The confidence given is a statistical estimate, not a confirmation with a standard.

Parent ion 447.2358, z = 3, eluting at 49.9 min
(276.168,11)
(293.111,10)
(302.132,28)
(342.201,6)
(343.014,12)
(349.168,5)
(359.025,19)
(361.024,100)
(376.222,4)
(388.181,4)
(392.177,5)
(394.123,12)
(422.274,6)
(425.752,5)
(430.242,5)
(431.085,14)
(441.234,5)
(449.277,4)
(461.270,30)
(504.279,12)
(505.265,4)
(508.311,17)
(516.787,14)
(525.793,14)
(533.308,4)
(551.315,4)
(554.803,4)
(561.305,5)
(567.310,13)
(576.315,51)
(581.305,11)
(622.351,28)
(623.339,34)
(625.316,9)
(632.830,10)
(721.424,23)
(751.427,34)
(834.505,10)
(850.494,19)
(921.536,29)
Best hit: GMTEAVKDFLTK - confident
PTMs: none; Elemental formula: C59H98N14O19S; Precursor mass error: +0.2 ppm; Bond coverage: 7 of 11; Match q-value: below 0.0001; From protein: Oxidoreductase FAD/NAD(P)-binding domain-containing protein (PTTT1_LOCUS20174, A0A8J9SUX6)
Peak identities:
m/z 302.13: internal TEA
m/z 376.22: y6(2+)
m/z 425.75: y7(2+)
m/z 441.23: prec-H2O(3+)
m/z 461.27: y8(2+)
m/z 504.28: internal KDFL
m/z 508.31: y4
m/z 516.79: y9-H2O(2+)
m/z 525.79: y9(2+)
m/z 567.31: y10-H2O(2+)
m/z 576.32: y10(2+)
m/z 623.34: y5
m/z 632.83: y11-H2O(2+)
m/z 751.43: y6
m/z 850.49: y7
m/z 921.54: y8

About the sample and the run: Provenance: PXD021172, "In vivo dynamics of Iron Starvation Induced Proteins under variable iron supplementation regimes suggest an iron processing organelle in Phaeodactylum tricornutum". Organism of origin: Phaeodactylum tricornutum. Experimental condition: material: cells. Digest: trypsin. Run on Q Exactive Plus.